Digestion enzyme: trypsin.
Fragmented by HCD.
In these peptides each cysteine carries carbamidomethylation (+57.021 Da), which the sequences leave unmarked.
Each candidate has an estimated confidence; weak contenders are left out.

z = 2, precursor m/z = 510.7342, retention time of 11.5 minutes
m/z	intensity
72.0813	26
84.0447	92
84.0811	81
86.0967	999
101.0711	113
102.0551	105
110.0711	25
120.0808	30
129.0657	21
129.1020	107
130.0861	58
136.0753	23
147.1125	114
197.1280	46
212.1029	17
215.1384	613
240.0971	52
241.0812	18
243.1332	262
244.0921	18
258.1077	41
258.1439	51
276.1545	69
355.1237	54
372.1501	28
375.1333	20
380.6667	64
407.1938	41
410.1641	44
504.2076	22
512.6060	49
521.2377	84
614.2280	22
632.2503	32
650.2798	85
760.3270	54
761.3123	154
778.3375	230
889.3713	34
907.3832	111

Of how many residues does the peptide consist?
Length: 8 residues.

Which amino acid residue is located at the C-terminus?
The residue is lysine (K).

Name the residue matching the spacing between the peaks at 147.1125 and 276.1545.
Taking the difference yields 129.0420, in agreement with glutamate (E), residue mass 129.0426.

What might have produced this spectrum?
LEQENMEK (90%)

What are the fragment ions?
147.1125 [y1], 276.1545 [y2], 407.1938 [y3], 521.2377 [y4], 650.2798 [y5], 778.3375 [y6], 907.3832 [y7], 243.1332 [b2], 129.1020 [y1-H2O], 130.0861 [y1-NH3], 258.1439 [y2-H2O], 504.2076 [y4-NH3], 760.3270 [y6-H2O], 761.3123 [y6-NH3], 380.6667 [y6-H2O 2+], 889.3713 [y7-H2O], 215.1384 [a2], 240.0971 [int EQ-H2O], 244.0921 [int EN], 258.1077 [int EQ], 372.1501 [int QEN], 375.1333 [int ENM], 84.0447 [E-H2O immonium], 84.0811 [K-NH3 immonium], 86.0967 [L/I immonium], 101.0711 [Q immonium], 102.0551 [E immonium]

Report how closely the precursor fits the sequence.
Error in ppm: -5.4 (calculated m/z 510.7370).

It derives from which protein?
Zinc finger CCCH domain-containing protein 13 (ZC3H13, Q5T200), residues 180 to 187.